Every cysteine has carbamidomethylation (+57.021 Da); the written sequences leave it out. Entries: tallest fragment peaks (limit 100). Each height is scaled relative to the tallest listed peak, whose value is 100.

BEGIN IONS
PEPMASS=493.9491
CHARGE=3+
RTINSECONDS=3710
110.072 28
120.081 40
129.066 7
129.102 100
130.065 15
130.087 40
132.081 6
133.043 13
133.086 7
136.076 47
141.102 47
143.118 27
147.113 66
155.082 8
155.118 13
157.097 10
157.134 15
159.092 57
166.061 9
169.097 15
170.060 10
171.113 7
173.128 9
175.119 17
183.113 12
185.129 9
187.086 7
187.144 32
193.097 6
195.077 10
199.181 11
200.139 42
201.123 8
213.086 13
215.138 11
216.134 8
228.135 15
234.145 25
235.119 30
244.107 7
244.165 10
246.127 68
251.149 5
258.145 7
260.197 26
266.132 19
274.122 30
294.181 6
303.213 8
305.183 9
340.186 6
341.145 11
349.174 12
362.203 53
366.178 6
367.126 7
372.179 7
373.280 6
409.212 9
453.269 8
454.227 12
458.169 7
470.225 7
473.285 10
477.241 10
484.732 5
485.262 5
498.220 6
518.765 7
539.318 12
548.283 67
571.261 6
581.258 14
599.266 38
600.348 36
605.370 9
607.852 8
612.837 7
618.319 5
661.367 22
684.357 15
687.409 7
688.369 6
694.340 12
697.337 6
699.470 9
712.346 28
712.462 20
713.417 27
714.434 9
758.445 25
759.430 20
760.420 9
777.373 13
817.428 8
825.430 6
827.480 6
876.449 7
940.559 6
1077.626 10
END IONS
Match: APPHHLDPELLIK (confidence 99%)
Modifications: none
Chemical formula: C69H110N18O18
Matched intensity: 24%
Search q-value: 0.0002
Source protein: PDZ domain-containing protein (GEV33_014073, A0A8J6L7F6)
Residues: 497-509
Stretches of unproven order: A1-P2, H5-L6, P8-L10
Explained peaks: 129.10 -> y_1-H2O, 147.11 -> y_1, 141.10 -> a_2, 130.09 -> y_1-NH3, 187.14 -> y_3^2+, 110.07 -> immonium H, 260.20 -> y_2, 712.46 -> y_6, 169.10 -> b_2, 539.32 -> y_9^2+, 1077.63 -> y_9, 607.85 -> y_10^2+, 827.48 -> y_7, 373.28 -> y_3

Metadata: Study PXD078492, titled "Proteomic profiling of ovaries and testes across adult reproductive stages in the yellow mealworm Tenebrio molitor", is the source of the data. Origin (species): Tenebrio molitor. Protein cleavage by trypsin. Run on Q Exactive HF, fragmented with HCD.